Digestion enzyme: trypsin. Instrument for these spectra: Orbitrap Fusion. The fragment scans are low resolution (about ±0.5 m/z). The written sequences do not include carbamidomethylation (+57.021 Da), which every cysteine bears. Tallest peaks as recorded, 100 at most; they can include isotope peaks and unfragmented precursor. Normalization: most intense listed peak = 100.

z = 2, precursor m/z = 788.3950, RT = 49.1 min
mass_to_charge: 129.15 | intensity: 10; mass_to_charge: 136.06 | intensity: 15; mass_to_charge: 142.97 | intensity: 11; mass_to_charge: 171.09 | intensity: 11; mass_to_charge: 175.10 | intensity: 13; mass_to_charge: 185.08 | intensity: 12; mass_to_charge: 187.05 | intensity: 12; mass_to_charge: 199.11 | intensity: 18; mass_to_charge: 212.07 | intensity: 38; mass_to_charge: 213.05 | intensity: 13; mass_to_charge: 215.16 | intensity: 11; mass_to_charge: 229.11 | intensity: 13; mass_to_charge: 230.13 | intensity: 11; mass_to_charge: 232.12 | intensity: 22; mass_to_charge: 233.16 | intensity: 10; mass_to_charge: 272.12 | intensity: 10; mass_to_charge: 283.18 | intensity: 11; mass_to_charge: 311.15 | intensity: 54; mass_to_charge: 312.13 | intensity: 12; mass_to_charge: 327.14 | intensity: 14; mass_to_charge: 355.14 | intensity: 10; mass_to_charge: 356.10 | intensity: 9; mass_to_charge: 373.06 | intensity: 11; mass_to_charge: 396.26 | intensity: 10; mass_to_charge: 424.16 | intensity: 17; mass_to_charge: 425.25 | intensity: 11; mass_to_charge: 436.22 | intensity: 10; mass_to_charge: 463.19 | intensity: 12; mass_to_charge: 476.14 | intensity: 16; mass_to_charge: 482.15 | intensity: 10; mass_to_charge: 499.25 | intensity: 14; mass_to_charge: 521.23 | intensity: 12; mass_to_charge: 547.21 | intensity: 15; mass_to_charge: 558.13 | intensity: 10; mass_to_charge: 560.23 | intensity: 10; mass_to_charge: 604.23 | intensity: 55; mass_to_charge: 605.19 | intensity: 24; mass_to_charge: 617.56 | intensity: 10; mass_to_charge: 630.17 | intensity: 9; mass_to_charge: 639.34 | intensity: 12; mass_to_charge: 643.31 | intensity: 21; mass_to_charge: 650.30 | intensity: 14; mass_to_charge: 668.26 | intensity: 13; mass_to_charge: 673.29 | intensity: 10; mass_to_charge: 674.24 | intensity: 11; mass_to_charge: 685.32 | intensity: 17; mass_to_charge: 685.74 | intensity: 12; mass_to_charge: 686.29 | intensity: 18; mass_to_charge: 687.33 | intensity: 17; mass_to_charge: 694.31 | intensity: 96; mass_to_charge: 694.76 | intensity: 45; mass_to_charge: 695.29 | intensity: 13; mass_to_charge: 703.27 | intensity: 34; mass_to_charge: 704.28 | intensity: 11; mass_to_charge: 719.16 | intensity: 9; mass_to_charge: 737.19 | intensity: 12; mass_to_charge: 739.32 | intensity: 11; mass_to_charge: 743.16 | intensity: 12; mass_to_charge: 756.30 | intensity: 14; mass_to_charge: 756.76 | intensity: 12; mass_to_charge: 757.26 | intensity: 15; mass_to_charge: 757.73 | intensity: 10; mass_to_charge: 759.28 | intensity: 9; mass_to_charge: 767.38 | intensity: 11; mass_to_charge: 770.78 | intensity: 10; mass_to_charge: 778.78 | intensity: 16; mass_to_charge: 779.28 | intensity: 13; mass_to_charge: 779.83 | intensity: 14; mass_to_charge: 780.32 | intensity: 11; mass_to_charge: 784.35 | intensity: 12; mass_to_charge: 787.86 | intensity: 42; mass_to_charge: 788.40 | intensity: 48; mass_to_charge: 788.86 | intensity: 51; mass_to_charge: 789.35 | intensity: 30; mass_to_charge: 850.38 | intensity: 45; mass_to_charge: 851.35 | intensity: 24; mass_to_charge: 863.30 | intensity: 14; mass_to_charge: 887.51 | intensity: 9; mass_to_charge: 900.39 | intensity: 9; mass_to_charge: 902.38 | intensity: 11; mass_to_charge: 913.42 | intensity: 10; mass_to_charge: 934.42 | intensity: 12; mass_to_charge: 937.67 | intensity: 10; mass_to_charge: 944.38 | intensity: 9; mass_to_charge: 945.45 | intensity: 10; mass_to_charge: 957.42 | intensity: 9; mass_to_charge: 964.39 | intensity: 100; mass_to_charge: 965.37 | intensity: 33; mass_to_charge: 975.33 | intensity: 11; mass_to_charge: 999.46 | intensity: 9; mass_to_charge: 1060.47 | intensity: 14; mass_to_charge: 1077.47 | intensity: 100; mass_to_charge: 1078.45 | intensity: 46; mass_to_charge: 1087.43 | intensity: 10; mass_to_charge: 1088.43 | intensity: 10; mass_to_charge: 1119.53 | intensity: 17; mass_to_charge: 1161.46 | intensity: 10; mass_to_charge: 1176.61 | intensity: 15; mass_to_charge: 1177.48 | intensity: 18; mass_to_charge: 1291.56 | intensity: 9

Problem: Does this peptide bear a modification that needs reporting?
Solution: No, none.

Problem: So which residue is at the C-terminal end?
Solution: Arginine, i.e. R.

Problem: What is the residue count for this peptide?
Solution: Residue count: 15.

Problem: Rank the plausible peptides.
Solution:
#1 STPNVINFVGAEDGR - very high

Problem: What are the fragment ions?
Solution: 964.39 (y9), 1077.47 (y10), 694.31 (y13^2), 604.23 (y6), 1078.45 (y10 iso1), 850.38 (y8), 703.27 (y7), 965.37 (y9 iso1), 851.35 (y8 iso1), 605.19 (y6 iso1), 232.12 (y2), 686.29 (y7-17), 685.32 (y7-18 or y13-18^2), 476.14 (y4), 547.21 (y5), 1176.61 (y11), 499.25 (b5), 1060.47 (y10-17), 175.10 (y1), 779.28 (p-18^2), 704.28 (y7 iso1), 171.09 (b2-18), 482.15 (b5-17)

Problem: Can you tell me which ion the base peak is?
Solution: Ion y9 is the peak at m/z 964.39: the last 9 residues (NFVGAEDGR), charge 1+.

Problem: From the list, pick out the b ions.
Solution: b5.